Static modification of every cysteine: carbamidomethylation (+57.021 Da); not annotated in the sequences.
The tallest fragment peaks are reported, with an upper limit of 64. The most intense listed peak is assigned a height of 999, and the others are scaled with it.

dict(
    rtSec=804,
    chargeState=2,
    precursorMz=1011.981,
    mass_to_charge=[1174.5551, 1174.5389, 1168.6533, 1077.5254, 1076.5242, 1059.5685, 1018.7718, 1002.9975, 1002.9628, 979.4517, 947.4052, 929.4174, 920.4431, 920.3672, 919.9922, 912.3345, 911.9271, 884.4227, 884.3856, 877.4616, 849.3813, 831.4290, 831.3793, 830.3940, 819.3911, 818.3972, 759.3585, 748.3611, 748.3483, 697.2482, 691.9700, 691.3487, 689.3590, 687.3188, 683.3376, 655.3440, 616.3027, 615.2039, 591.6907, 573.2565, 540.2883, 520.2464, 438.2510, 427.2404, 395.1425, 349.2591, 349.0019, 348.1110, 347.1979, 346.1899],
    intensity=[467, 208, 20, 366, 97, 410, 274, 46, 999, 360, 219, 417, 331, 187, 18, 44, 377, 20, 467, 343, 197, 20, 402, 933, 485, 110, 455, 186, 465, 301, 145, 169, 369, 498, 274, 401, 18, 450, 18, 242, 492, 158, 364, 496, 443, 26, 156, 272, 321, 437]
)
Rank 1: ISYPDLEEVQTLDDTER
ID confidence: secure, 99%
Bonds covered: 8 of 16
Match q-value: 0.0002
Species: Mus musculus
Observed mass: 2021.947 Da
Order not fixed by the main ion series: I1-S2, P4-L6, V9-Q10, L12-D13, D14-R17
Peak annotations:
520.2464 y4
689.3590 b6
748.3483 y6
818.3972 b7
830.3940 y14^2+
831.3793 y7-18
849.3813 y7
911.9271 y15^2+
929.4174 b8-18
1002.9628 precursor-18^2+
1076.5242 y9
1174.5551 b10

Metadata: The biological source of the sample is Mus musculus. Anti-FLAG immunoprecipitation of testis lysates, or biotin proximity labelling (250 µM biotin, 16 h) of cauda epididymal sperm followed by streptavidin pull-down; nanoLC C18 reversed-phase coupled to a timsTOF Pro, Mascot/SwissProt search, Scaffold quantification. The sample: method: nanoLC-MS/MS, timsTOF Pro. Digestion enzyme: trypsin.